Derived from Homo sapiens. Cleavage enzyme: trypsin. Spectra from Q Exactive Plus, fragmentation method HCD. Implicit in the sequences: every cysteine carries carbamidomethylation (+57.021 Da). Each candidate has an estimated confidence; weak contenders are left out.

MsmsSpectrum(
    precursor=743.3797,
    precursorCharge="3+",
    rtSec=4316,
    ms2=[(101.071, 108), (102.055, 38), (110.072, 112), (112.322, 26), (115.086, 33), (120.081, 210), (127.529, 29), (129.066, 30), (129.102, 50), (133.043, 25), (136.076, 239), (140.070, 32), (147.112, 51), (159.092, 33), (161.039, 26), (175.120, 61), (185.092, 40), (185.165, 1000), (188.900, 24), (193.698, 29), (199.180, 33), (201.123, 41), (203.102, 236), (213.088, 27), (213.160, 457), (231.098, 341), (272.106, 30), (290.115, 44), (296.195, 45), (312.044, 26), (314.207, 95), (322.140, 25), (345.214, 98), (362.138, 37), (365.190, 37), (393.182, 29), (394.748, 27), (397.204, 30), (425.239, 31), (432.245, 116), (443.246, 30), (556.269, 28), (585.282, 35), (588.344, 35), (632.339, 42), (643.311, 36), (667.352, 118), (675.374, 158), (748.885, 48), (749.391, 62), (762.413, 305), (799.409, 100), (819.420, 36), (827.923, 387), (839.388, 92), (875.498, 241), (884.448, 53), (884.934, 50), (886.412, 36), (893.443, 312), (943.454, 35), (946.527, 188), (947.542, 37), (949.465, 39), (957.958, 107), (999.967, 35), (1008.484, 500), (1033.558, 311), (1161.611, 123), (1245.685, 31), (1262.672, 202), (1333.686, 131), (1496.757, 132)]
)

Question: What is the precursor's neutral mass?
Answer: Neutral mass = 3 × (m/z − 1.00728) = 2227.117 Da.

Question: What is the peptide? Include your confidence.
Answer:
1. LVTEMGTYATQSALSSSRPTK (99%)

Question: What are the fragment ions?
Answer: immonium Q (101.071) | immonium E (102.055) | y1-H2O (129.102) | immonium Y (136.076) | y1 (147.112) | a2 (185.165) | int VT (201.123) | int TE-CO (203.102) | int TE-H2O (213.088) | b2 (213.160) | int TE (231.098) | int MGT-H2O (272.106) | int MGT (290.115) | b3-H2O (296.195) | b3 (314.207) | int GTY (322.140) | y3 (345.214) | int TEM (362.138) | b4-H2O (425.239) | b4 (443.246) | b5-H2O (556.269) | y5 (588.344) | y13++ (667.352) | y6 (675.374) | y14++ (748.885) | y14++ isotope (749.391) | y7 (762.413) | y15++ (799.409) | y16-NH3++ (819.420) | y16++ (827.923) | y8 (875.498) | y17-H2O++ (884.448) | y17-NH3++ (884.934) | y17++ (893.443) | y9 (946.527) | y18-NH3++ (949.465) | y18++ (957.958) | y19-NH3++ (999.967) | y19++ (1008.484) | y10 (1033.558) | y11 (1161.611) | y12 (1262.672) | y13 (1333.686) | y14 (1496.757)

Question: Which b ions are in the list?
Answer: b2, b3 and b4.

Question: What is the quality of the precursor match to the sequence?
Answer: Theory gives m/z 743.3791; the error is then +0.8 ppm.